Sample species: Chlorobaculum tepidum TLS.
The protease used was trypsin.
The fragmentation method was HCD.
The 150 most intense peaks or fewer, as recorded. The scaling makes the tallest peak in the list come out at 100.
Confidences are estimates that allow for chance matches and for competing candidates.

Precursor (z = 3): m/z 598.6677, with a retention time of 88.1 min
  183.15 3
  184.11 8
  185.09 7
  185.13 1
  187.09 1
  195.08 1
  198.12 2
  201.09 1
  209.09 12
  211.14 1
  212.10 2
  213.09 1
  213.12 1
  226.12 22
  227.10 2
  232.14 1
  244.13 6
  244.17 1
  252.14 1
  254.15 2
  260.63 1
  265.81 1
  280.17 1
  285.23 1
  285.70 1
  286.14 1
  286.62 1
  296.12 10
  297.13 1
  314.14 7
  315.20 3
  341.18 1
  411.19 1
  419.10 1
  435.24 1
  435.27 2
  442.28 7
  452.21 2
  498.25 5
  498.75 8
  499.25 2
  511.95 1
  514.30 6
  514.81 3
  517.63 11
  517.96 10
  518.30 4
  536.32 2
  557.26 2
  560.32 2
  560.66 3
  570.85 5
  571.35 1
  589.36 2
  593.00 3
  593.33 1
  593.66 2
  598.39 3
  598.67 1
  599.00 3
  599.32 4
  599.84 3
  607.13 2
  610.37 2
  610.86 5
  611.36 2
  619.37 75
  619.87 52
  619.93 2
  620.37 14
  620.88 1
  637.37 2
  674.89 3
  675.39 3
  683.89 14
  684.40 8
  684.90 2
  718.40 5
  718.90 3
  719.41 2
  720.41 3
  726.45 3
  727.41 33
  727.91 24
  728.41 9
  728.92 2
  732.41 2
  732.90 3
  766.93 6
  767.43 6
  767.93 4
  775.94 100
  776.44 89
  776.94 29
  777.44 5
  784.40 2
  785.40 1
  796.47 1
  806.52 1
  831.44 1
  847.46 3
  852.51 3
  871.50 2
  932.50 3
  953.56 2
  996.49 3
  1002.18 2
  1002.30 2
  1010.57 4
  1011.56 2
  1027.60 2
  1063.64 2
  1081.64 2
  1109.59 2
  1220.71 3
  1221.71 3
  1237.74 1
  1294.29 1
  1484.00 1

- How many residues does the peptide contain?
  The peptide has 17 residues.

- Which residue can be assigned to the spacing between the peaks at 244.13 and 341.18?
  The match is proline (P): gap 97.05, residue mass 97.05.

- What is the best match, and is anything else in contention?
  DKPSEPLGTASIRPIGR
P(correct): 0.99
Alternative assignments: nothing close

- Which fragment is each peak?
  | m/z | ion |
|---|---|
| 232.14 | y2 |
| 442.28 | y4 |
| 435.27 | y8^2 |
| 1027.60 | y10 |
| 514.30 | y10^2 |
| 570.85 | y11^2 |
| 1237.74 | y12 |
| 619.37 | y12^2 |
| 683.89 | y13^2 |
| 727.41 | y14^2 |
| 775.94 | y15^2 |
| 517.63 | y15^3 |
| 560.32 | y16^3 |
| 244.13 | b2 |
| 341.18 | b3 |
| 557.26 | b5 |
| 996.49 | b10 |
| 498.75 | b10^2 |
| 852.51 | y8-17 |
| 953.56 | y9-17 |
| 1010.57 | y10-17 |
| 1220.71 | y12-17 |
| 610.37 | y12-18^2 |
| 610.86 | y12-17^2 |
| 674.89 | y13-18^2 |
| 718.40 | y14-18^2 |
| 766.93 | y15-18^2 |
| 767.43 | y15-17^2 |
| 226.12 | b2-18 |
| 227.10 | b2-17 |
| 411.19 | b4-17 |
| 593.00 | precursor-17^3 |
| 598.67 | precursor^3 |
| 183.15 | internal-PL-28 |
| 185.09 | internal-PS |
| 211.14 | internal-PL |
| 296.12 | internal-PSE-18 |
| 314.14 | internal-PSE |
| 297.13 | internal-PSE-18 M+1 |
| 499.25 | b10^2 M+1 |
| 514.81 | y10^2 M+1 |
| 517.96 | y15^3 M+1 |
| 518.30 | y15^3 M+2 |
| 560.66 | y16^3 M+1 |
| 571.35 | y11^2 M+1 |
| 593.33 | precursor-17^3 M+1 |
| 593.66 | precursor-17^3 M+2 |
| 599.00 | precursor^3 M+1 |
| 611.36 | y12-17^2 M+1 |
| 619.87 | y12^2 M+1 |
| 620.37 | y12^2 M+2 |
| 620.88 | y12^2 M+3 |
| 675.39 | y13-18^2 M+1 |
| 684.40 | y13^2 M+1 |
| 684.90 | y13^2 M+2 |
| 718.90 | y14-18^2 M+1 |
| 719.41 | y14-18^2 M+2 |
| 727.91 | y14^2 M+1 |
| 728.41 | y14^2 M+2 |
| 728.92 | y14^2 M+3 |
| 767.93 | y15-17^2 M+1 |
| 776.44 | y15^2 M+1 |
| 776.94 | y15^2 M+2 |
| 777.44 | y15^2 M+3 |
| 1011.56 | y10-17 M+1 |
| 1221.71 | y12-17 M+1 |